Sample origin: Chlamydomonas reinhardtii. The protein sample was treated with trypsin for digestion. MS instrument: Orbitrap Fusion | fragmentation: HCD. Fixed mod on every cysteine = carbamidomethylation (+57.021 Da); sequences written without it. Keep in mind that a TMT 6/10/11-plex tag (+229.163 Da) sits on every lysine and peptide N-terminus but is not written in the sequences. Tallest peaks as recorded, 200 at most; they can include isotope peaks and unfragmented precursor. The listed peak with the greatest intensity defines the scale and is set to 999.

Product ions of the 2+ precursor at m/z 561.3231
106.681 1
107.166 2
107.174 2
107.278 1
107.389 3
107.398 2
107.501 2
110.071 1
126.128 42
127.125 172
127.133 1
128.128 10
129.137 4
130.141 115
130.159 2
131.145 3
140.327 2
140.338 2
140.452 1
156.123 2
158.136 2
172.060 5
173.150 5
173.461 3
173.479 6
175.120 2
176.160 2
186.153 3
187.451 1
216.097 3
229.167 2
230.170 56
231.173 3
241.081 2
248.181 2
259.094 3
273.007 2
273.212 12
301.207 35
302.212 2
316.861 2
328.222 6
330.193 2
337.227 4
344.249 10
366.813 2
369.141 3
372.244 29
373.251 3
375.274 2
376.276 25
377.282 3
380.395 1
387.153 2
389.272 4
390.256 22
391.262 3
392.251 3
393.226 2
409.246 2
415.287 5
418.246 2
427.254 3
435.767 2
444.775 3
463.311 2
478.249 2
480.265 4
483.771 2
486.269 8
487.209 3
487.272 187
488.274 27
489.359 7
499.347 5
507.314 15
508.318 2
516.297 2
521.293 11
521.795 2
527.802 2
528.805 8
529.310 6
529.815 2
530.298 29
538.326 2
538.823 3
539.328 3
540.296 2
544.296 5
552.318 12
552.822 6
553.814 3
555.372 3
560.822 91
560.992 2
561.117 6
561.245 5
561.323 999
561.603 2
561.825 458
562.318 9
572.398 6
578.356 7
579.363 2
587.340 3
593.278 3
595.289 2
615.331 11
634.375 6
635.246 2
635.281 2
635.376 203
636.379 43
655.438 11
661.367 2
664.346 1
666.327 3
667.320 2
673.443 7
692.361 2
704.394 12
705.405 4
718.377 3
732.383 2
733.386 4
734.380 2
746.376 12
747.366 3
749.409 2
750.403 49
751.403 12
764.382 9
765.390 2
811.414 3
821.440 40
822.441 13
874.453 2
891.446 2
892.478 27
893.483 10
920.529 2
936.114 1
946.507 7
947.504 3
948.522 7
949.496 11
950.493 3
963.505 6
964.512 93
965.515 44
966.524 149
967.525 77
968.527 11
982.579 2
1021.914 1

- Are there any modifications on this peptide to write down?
  Yes, as follows: deamidation on N3.

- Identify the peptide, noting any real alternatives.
  AAN(+0.98)GAMK 99%

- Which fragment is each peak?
  561.323 = precursor++, 561.825 = precursor++ isotope, 635.376 = y4, 487.272 = b3, 127.125 = reporter, 130.141 = reporter, 230.170 = tag ion, 750.403 = y5, 636.379 = y4 isotope, 126.128 = reporter, 821.440 = y6, 301.207 = b1, 372.244 = b2, 488.274 = b3 isotope, 376.276 = y1, 507.314 = y2, 822.441 = y6 isotope, 552.318 = precursor-H2O++, 273.212 = a1, 746.376 = b6, 751.403 = y5 isotope, 615.331 = b5, 344.249 = a2, 128.128 = reporter, 578.356 = y3, 552.822 = precursor-H2O++ isotope, 544.296 = b4, 129.137 = reporter, 231.173 = tag ion isotope, 587.340 = a5, 718.377 = a6, 131.145 = reporter, 377.282 = y1 isotope, 373.251 = b2 isotope, 302.212 = b1 isotope, 508.318 = y2 isotope, 579.363 = y3 isotope, 516.297 = a4, 127.133 = reporter